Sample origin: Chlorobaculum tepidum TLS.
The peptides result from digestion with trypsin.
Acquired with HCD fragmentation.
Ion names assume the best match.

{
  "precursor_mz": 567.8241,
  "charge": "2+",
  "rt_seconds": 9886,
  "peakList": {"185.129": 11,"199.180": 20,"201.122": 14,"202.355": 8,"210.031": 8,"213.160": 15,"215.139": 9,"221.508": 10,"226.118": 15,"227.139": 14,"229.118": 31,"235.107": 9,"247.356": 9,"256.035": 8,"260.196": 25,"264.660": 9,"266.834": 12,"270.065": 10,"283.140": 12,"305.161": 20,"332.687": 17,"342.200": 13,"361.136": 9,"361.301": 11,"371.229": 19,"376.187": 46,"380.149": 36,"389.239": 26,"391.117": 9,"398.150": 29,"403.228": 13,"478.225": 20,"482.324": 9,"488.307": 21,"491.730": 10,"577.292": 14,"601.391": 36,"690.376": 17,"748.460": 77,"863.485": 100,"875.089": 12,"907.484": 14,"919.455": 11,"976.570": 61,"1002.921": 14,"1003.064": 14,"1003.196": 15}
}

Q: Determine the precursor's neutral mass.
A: Mass (neutral) 1133.634 Da, computed as (m/z − 1.00728) × 2.

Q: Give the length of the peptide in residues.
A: Length: 10 residues.

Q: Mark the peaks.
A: 863.485 -> y7+, 748.460 -> y6+, 976.570 -> y8+, 376.187 -> int. LDF, 601.391 -> y5+, 389.239 -> y3+, 260.196 -> y2+, 488.307 -> y4+, 371.229 -> y3-H2O+, 342.200 -> int. LVE

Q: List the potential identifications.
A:
* SALDFLVELK 0.99

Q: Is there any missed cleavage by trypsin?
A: Count: 0.

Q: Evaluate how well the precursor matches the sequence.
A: The m/z should be 567.8239 in theory, so the error is +0.4 ppm.

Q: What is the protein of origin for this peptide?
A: TIGR02453 family protein (CT1064, Q8KDI6), residues 5 to 14.

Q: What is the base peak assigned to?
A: For m/z 863.485, the assignment is y7+: the last 7 residues (DFLVELK), charge 1+.